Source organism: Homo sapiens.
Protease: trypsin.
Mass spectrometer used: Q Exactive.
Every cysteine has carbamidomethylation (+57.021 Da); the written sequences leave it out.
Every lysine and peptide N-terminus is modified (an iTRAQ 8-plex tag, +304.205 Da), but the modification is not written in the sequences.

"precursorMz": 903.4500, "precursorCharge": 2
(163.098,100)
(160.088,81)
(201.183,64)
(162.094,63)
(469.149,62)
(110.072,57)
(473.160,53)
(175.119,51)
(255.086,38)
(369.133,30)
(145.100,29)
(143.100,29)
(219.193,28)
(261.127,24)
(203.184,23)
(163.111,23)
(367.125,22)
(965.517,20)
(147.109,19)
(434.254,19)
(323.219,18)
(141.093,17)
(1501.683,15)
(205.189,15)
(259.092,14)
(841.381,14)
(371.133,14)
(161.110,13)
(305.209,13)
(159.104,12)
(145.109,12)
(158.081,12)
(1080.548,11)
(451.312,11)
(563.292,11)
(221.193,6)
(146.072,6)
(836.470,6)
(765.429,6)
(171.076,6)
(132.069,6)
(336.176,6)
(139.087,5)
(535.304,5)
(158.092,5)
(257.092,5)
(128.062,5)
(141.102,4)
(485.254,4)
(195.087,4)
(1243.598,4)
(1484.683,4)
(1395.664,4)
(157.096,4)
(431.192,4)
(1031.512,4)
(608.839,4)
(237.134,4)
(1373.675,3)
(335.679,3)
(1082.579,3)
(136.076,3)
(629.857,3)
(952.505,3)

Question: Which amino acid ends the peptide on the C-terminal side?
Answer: R, arginine.

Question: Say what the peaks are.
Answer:
175.119 y1+ +R
765.429 y7+
836.470 y8+ +A
965.517 y9+ +E
1080.548 y10+ +D
1243.598 y11+ +Y
434.254 b1+ +Q[+0.9840]
563.292 b2+ +E
841.381 b4+ +YD
1395.664 b10+
158.092 y1-NH3+
535.304 a2+
110.072 Imm-H
136.076 Imm-Y

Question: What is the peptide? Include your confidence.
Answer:
1. Q[+0.9840]EYDEAGPSIVHR (confident)

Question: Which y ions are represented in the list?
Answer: y1, y7, y8, y9, y10 and y11.